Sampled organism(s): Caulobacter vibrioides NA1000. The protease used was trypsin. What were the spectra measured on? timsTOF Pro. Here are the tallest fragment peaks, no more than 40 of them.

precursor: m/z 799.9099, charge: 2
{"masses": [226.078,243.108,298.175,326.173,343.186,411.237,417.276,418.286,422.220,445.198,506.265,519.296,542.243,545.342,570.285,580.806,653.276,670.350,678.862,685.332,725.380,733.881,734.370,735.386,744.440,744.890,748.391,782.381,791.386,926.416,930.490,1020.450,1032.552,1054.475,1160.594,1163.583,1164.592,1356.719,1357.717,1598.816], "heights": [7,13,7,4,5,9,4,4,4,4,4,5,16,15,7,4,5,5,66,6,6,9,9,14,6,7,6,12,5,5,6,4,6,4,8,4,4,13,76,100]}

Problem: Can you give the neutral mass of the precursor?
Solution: The value is 1597.805 Da, the product of (m/z − 1.00728) and 2.

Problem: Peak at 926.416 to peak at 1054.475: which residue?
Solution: The gap equals 128.059 and corresponds to glutamine (Q), which has a residue mass of 128.059.

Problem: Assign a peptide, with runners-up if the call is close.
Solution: NQPVETDAAQQAAKK
Assignment confidence: 99%

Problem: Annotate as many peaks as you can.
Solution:
243.108: b2
326.173: internal PVE
417.276: y4
545.342: y5
580.806: y11++
670.350: y13-NH3++
678.862: y13++
733.881: y14-H2O++
734.370: y14-NH3++
744.440: y7
791.386: precursor-NH3++
926.416: b9
930.490: y9
1054.475: b10
1160.594: y11
1356.719: y13
1598.816: precursor

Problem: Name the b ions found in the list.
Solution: b2, b9 and b10.

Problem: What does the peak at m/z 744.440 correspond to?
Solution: Ion: y7. m/z: 744.440. Corresponds to the last 7 residues (AQQAAKK), charge 1+.

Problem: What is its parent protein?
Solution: Uncharacterized protein (CCNA_03515, A0A0H3CCG4), residues 2 to 16.